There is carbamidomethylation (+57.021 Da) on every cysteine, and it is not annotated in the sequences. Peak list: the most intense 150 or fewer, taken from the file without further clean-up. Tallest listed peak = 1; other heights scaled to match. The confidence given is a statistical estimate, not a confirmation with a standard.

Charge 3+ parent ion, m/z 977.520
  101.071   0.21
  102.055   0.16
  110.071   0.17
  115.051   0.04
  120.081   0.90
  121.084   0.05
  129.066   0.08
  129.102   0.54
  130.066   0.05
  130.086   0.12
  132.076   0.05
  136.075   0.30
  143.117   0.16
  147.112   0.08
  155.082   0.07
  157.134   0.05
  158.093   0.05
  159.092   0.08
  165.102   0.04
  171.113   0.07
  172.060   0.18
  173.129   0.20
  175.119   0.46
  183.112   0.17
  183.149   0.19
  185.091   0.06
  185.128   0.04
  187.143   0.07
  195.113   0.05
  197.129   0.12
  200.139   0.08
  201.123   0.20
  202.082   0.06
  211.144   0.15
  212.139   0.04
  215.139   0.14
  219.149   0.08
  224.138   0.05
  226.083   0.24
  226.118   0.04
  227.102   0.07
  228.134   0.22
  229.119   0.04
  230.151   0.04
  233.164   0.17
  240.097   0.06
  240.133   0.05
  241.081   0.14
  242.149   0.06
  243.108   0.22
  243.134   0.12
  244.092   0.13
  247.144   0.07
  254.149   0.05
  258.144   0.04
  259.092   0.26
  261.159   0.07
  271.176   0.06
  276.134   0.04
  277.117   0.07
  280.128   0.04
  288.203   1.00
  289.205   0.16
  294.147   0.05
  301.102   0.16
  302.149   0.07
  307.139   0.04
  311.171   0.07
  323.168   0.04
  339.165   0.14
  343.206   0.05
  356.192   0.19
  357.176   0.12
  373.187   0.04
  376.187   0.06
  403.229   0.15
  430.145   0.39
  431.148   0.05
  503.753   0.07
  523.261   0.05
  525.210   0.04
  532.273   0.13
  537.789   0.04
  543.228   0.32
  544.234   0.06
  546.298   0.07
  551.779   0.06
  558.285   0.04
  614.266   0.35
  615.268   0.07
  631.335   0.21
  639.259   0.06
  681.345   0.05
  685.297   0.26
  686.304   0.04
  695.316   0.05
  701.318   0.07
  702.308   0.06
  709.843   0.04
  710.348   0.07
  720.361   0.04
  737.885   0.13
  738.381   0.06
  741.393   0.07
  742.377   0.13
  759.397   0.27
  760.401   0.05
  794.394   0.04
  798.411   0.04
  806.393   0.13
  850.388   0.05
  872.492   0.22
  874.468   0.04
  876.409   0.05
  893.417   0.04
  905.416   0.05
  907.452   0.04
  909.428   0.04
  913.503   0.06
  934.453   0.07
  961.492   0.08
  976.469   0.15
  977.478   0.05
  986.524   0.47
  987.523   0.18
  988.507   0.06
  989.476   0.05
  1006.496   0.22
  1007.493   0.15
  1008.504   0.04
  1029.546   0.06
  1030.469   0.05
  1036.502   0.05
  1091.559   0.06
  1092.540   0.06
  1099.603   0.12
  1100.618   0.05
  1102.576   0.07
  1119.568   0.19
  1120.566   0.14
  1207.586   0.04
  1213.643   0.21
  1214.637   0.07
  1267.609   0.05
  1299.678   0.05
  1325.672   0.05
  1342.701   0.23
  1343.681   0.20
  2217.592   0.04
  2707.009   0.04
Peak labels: 175.119 y1 | 288.203 y2 | 403.229 y3 | 532.273 y4 | 631.335 y5 | 759.397 y6 | 872.492 y7 | 986.524 y8 | 1099.603 y9 | 1213.643 y10 | 1342.701 y11 | 211.144 b2 | 1006.496 b9 | 503.753 b9 2+ | 1119.568 b10 | 737.885 b13 2+ | 1029.546 b18 2+ | 158.093 y1-NH3 | 271.176 y2-NH3 | 741.393 y6-H2O | 742.377 y6-NH3 | 1325.672 y11-NH3 | 989.476 b9-NH3 | 551.779 b10-NH3 2+ | 907.452 b16-NH3 2+ | 183.149 a2 | 302.149 internal PGF | 339.165 internal IEN-H2O | 356.192 internal INQ | 357.176 internal IEN | 101.071 immonium Q | 102.055 immonium E | 120.081 immonium F | 121.084 immonium F iso1 | 289.205 y2 iso1 | 738.381 b13 2+ iso1 | 760.401 y6 iso1 | 987.523 y8 iso1 | 1007.493 b9 iso1 | 1008.504 b9 iso2 | 1120.566 b10 iso1 | 1214.637 y10 iso1
Candidates, best first:
- IPGFKFDNSLINQIENLNIQVEDIR via the M+1 peak 90%
Modifications: none
Elemental formula: C131H209N35O41
Monoisotopic mass: 2928.5345 Da
Explained intensity: 43%
Backbone bonds with an ion: 15 of 24
Precursor neutral mass: 2929.538 Da (M+1 peak)
Stretches of unproven order: I1-P2, G3-S9, I11-Q13

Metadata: Sample organism: Homo sapiens. Experimental condition: material: fibroblast cells; treatment: interleukin 1-beta; extract: nuclear protein fraction; method: data-dependent LC-MS/MS, Q Exactive, label-free. Peptides were produced with trypsin as the protease. Fragment ions were generated by HCD.